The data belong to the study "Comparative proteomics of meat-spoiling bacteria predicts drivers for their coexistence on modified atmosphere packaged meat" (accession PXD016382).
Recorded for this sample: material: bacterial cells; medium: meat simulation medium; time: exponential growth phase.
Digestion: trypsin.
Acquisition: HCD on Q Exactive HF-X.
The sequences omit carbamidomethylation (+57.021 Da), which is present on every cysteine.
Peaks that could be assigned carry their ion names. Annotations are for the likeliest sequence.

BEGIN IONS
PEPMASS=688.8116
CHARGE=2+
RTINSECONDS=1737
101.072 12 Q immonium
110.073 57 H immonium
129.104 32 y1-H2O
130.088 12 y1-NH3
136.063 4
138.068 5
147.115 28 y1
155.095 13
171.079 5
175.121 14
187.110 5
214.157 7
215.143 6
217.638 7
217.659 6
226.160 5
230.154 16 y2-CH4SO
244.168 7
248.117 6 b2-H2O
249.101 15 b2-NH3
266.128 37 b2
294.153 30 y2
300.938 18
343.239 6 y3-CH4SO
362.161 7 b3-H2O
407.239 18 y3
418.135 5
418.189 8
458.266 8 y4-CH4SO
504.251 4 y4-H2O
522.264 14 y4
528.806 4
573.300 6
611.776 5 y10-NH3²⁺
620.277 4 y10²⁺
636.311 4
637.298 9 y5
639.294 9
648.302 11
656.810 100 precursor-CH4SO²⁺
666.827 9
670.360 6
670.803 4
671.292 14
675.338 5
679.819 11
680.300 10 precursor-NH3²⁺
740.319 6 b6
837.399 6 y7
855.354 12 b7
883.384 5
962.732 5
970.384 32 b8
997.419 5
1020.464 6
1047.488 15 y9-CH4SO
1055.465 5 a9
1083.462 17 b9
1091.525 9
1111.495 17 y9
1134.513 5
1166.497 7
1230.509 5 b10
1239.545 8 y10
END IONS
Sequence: HQNCSIDDIM(+15.99)K
Confidence: near certain
Alternative assignments: -
Modifications: oxidation on M10
Mass error: +16.4 ppm
Share of listed intensity explained: 70%
Bond coverage: 8 of 10